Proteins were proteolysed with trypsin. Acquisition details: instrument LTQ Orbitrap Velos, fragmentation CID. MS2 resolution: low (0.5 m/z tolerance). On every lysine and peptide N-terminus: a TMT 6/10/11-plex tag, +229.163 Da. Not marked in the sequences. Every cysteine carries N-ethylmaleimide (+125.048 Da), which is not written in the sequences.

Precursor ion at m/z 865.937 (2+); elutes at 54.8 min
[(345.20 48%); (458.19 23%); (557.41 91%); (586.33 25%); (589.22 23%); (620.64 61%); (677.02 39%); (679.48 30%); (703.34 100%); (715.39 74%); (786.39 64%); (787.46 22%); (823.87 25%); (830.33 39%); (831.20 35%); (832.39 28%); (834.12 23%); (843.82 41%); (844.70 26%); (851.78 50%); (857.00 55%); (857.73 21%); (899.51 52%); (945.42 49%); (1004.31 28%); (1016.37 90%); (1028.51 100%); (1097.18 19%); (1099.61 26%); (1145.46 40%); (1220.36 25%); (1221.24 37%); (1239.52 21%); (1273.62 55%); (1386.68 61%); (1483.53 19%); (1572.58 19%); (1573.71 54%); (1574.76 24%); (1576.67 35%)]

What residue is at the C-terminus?
R = arginine.

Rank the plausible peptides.
1. DIQEALEACQTR: 99%

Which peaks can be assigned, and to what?
b7+ 1028.51 | y5+ 703.34 | y8+ 1016.37 | b4+ 715.39 | b5+ 786.39 | y11+ 1386.68 | p-H2O++ 857.00 | y10+ 1273.62 | b6+ 899.51 | y7+ 945.42 | b1+ 345.20 | y9+ 1145.46 | y6+ 832.39 | b8+ 1099.61 | b3+ 586.33 | b2+ 458.19 | b5+ 13C 787.46 | p-NH3++ 857.73

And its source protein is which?
Transmembrane and coiled-coil domains protein 1 (Tmcc1, Q69ZZ6), residues 543 to 554.

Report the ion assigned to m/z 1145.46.
The ion at m/z 1145.46 is y9+, corresponding to the last 9 residues (EALEACQTR), charge 1+.

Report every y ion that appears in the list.
y5, y6, y7, y8, y9, y10 and y11.